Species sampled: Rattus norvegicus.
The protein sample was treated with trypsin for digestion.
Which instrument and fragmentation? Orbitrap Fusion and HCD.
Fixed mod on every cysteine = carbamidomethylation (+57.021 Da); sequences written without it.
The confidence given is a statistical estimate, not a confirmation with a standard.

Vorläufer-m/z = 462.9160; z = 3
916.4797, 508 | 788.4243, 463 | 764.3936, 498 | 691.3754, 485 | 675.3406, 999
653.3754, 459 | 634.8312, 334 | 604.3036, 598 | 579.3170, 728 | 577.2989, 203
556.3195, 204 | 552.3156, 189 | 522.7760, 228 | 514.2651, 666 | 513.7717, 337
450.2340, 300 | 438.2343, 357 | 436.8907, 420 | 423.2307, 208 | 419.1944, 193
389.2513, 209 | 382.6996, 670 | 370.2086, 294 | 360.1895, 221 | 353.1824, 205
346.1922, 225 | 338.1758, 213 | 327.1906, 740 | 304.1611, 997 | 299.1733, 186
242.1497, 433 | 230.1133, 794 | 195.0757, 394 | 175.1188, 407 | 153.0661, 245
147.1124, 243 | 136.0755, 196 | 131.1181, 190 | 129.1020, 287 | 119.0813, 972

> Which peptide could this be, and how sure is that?
TQLQQIAGKDER - 99%

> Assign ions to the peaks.
175.1188: y(1); 230.1133: b(2); 242.1497: internal-QL; 304.1611: y(2); 338.1758: y(6)^2+; 370.2086: internal-QLQ; 450.2340: y(8)-17^2+; 513.7717: y(9)-18^2+; 514.2651: y(9)-17^2+; 522.7760: y(9)^2+; 579.3170: y(10)^2+; 604.3036: y(5); 634.8312: y(11)-17^2+; 675.3406: y(6); 788.4243: y(7); 916.4797: y(8)